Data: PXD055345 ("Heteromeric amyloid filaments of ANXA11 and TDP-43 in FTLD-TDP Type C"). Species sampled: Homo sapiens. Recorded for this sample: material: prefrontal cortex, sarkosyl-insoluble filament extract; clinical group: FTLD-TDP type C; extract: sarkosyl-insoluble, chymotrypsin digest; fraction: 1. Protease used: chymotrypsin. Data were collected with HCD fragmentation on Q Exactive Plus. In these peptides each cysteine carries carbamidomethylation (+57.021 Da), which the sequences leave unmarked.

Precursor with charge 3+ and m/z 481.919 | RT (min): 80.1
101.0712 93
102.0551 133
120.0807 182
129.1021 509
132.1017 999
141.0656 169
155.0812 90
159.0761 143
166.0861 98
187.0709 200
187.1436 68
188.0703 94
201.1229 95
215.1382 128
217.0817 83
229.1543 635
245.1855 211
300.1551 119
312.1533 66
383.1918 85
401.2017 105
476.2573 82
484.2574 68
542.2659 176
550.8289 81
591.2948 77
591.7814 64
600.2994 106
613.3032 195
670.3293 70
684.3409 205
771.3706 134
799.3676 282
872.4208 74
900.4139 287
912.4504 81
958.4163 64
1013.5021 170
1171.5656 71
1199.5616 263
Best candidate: ADLTDAAARNAELL [probable, 90%]
PTMs: none
Backbone bonds with an ion: 5 of 13
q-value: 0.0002
Neutral mass: 1442.735 Da
Residues the ladder does not order: A1-D2, D5-E12
Explained peaks:
m/z 132.1017: y1
m/z 1199.5616: b12
m/z 245.1855: y2
m/z 187.0709: b2
m/z 159.0761: a2
m/z 102.0551: immonium E
m/z 300.1551: b3
m/z 401.2017: b4
m/z 383.1918: b4-18
m/z 1171.5656: a12